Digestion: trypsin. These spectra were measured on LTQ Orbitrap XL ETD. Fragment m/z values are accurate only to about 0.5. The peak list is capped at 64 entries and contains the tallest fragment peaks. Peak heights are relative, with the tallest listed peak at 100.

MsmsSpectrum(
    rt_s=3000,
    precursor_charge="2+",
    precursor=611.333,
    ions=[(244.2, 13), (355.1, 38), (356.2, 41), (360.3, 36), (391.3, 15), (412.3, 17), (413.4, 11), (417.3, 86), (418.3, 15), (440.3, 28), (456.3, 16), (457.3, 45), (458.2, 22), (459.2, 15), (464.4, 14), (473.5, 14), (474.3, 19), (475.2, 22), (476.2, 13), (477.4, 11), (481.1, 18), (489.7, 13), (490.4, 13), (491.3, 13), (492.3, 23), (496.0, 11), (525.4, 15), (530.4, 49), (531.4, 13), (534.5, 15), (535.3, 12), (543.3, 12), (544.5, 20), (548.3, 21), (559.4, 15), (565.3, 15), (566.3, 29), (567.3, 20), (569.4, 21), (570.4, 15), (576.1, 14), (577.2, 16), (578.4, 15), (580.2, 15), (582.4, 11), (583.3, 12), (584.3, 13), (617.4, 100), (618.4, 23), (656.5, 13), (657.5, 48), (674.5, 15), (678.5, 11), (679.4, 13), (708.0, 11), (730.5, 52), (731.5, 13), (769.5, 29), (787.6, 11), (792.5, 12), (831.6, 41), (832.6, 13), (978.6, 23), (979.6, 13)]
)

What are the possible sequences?
SGVFTISIGGQR - 0.99

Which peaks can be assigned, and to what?
244.2 (b3); 360.3 (y3); 391.3 (b4); 417.3 (y4); 418.3 (y4 13C); 464.4 (a5); 474.3 (b5-H2O); 492.3 (b5); 530.4 (y5); 531.4 (y5 13C); 617.4 (y6); 618.4 (y6 13C); 674.5 (b7-H2O); 730.5 (y7); 731.5 (y7 13C); 787.6 (b8-H2O); 831.6 (y8); 832.6 (y8 13C); 978.6 (y9); 979.6 (y9 13C)

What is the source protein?
Sterol 14-alpha demethylase (CYP51, Q7Z1V1), residues 65 to 76.

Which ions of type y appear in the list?
y3, y4, y5, y6, y7, y8 and y9.

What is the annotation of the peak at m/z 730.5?
It is y7 at m/z 730.5: the last 7 residues (ISIGGQR), charge 1+.

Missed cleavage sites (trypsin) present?
No.